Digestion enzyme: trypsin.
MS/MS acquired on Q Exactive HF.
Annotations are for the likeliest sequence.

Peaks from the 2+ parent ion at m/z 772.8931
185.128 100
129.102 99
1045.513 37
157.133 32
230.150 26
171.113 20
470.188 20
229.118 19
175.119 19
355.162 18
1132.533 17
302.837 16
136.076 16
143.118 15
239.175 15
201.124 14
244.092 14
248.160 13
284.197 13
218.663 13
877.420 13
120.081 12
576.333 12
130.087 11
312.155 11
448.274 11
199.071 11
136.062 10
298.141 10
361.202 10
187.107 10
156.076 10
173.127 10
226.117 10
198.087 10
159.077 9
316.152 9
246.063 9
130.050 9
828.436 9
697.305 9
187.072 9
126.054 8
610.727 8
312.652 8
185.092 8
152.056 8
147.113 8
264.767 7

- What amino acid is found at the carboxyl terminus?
  Threonine, symbol T.

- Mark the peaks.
  * 248.160 = y2 +KT
* 448.274 = y4 +VT
* 576.333 = y6 +GA
* 877.420 = y9 +GED
* 1045.513 = y11 +PA
* 1132.533 = y12 +S
* 185.128 = b2 +IA
* 284.197 = b3 +V
* 230.150 = y2-H2O
* 157.133 = a2
* 226.117 = internal-PAG
* 244.092 = internal-DGA
* 298.141 = internal-VES-H2O
* 316.152 = internal-VES
* 355.162 = internal-PAGE
* 470.188 = internal-PAGED

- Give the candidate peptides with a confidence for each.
  IAVESPAGEDGAVTKT
Chance of being right: 0.99